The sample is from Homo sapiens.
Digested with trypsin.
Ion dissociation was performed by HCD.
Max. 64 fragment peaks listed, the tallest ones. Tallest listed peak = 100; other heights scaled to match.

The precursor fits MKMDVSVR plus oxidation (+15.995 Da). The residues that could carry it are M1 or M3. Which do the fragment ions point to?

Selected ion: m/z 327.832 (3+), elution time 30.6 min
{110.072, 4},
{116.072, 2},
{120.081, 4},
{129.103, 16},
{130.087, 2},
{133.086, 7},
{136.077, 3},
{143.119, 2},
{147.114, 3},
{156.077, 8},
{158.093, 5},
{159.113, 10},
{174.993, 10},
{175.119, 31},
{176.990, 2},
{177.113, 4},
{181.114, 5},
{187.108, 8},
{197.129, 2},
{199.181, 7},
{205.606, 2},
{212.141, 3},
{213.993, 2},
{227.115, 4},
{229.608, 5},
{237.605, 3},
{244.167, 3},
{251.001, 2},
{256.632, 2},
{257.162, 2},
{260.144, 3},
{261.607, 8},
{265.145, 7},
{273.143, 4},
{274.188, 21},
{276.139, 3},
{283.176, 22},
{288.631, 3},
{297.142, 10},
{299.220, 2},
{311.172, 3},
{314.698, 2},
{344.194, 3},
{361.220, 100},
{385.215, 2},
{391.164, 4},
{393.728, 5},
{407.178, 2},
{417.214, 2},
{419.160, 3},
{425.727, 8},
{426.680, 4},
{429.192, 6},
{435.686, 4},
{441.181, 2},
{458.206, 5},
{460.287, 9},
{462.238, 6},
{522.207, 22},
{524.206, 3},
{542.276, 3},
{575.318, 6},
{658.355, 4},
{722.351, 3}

The site is M3: MKM[+15.9949]DVSVR. M3 fits b2 at 260.144, y7^2 at 425.727 and y6 at 722.351; the alternative, M1, fails to.

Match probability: 98%
Interpreted peaks:
158.093 → y1-NH3
159.113 → int(VS-CO)
175.119 → y1
181.114 → y3^2
187.108 → int(VS)
257.162 → y2-NH3
260.144 → b2
261.607 → b4^2
274.188 → y2
276.139 → int(KM[+15.9949])
344.194 → y3-NH3
361.220 → y3
391.164 → int(KM[+15.9949]D)
393.728 → y7-CH4SO^2
407.178 → b3
417.214 → y7-NH3^2
425.727 → y7^2
458.206 → b4-CH4SO
460.287 → y4
522.207 → b4
575.318 → y5
658.355 → y6-CH4SO
722.351 → y6